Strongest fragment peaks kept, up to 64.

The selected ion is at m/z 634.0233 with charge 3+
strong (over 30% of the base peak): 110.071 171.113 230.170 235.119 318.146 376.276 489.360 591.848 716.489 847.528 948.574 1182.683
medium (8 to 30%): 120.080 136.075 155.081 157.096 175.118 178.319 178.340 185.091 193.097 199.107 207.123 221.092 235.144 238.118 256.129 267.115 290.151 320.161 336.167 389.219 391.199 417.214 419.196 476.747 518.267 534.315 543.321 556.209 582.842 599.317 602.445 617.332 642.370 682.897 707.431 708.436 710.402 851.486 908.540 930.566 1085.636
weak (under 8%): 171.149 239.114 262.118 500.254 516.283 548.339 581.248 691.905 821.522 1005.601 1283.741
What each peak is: 110.071 = imm. H; 136.075 = imm. Y; 155.081 = internal-PG; 171.113 = a_2; 193.097 = internal-GY-CO; 199.107 = b_2; 207.123 = internal-PH-CO; 221.092 = internal-GY; 230.170 = cleaved tag; 235.119 = internal-PH; 238.118 = b_3-H2O; 239.114 = internal-HT; 256.129 = b_3; 318.146 = internal-PGY; 320.161 = internal-GYV; 336.167 = internal-TPH; 376.276 = y_1; 391.199 = a_4; 417.214 = internal-PGYV; 419.196 = b_4; 476.747 = b_9^2+; 489.360 = y_2; 500.254 = b_5-H2O; 516.283 = internal-PGYVV; 518.267 = b_5; 534.315 = y_7-H2O^2+; 543.321 = y_7^2+; 581.248 = internal-PHTMN; 582.842 = y_8-H2O^2+; 591.848 = y_8^2+; 599.317 = b_6-H2O; 602.445 = y_3; 617.332 = b_6; 642.370 = y_9^2+; 682.897 = y_10-H2O^2+; 691.905 = y_10^2+; 716.489 = y_4; 847.528 = y_5; 851.486 = y_13^2+; 930.566 = y_6-H2O; 948.574 = y_6; 1085.636 = y_7; 1182.683 = y_8; 1283.741 = y_9
Suggested sequence: TPGYVVTPHTMNLLK[+229.1629]
Certainty: 99%
Other candidates: n/a
Precursor error: -0.5 ppm; Explained intensity: 82%; Cleavages seen: 13 of 14; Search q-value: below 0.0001; From protein: Glutamine--tRNA ligase (QARS1, P47897); Residues: 240-254; Neutral mass: 1899.048 Da; Order taken from the database: T1-P2

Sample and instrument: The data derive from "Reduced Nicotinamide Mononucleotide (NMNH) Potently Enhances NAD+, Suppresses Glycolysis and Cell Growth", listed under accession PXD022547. Species of origin: Homo sapiens. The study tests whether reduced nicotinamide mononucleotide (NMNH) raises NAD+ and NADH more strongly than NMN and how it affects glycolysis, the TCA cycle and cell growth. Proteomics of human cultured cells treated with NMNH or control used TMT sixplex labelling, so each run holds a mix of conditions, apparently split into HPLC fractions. Recorded for this sample: material: cultured cells. Protease used: trypsin. Spectra were recorded on Orbitrap Fusion Lumos using HCD fragmentation.